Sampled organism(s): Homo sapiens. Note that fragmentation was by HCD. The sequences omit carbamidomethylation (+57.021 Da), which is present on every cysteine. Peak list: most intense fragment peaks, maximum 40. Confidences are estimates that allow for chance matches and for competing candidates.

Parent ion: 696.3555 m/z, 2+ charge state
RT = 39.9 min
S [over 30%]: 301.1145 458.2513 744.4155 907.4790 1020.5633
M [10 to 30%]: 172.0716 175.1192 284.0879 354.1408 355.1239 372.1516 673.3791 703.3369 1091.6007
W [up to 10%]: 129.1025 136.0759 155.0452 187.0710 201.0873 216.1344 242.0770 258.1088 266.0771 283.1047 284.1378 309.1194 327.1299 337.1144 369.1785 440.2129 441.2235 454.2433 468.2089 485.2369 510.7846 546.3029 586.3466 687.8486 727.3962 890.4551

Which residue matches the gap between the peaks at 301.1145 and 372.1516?
The peaks are 71.0371 apart, matching alanine (A) with residue mass 71.0371.

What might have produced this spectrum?
NGEAIYASKPWR 0.99

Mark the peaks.
175.1192 → y1
458.2513 → y3
586.3466 → y4
673.3791 → y5
744.4155 → y6
907.4790 → y7
454.2433 → y7^2
1020.5633 → y8
510.7846 → y8^2
1091.6007 → y9
546.3029 → y9^2
172.0716 → b2
301.1145 → b3
372.1516 → b4
485.2369 → b5
441.2235 → y3-NH3
727.3962 → y6-NH3
890.4551 → y7-NH3
155.0452 → b2-NH3
283.1047 → b3-H2O
284.0879 → b3-NH3
354.1408 → b4-H2O
355.1239 → b4-NH3
468.2089 → b5-NH3
687.8486 → precursor-NH3^2
187.0710 → int(GE)
201.0873 → int(EA)
216.1344 → int(SK)
258.1088 → int(GEA)
284.1378 → int(PW)
136.0759 → imm(Y)

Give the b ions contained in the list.
b2, b3, b4 and b5.